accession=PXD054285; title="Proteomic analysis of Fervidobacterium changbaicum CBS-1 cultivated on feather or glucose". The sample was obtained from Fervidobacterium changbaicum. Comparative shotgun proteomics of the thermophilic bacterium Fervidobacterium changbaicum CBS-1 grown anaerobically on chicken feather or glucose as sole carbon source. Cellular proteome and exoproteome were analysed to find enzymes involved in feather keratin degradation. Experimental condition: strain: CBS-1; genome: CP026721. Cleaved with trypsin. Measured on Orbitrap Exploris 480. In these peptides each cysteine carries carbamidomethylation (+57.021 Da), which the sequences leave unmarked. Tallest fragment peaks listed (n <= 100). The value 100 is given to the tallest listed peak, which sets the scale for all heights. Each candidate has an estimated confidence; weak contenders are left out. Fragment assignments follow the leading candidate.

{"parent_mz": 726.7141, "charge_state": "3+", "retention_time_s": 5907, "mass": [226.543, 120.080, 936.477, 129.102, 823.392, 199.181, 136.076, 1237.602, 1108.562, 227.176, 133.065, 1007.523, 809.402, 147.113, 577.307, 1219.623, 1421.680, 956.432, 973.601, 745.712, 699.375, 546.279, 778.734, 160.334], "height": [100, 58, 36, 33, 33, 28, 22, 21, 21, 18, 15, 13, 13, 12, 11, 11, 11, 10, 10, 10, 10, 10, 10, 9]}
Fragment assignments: 823.39: y6; 936.48: y7 +L; 1007.52: y8 +A; 1108.56: y9 +T; 1237.60: y10 +E; 227.18: b2 +II; 199.18: a2; 136.08: immonium Y
Peptide call: IISDSAGLAIETALNYEELR, probability 0.90
Chemical formula: C95H156N24O34
Theoretical neutral mass: 2177.1216 Da
Mass error: -0.5 ppm
Share of listed intensity explained: 37%
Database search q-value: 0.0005
Observed mass: 2177.120 Da
Order taken from the database: S3-I10, N15-R20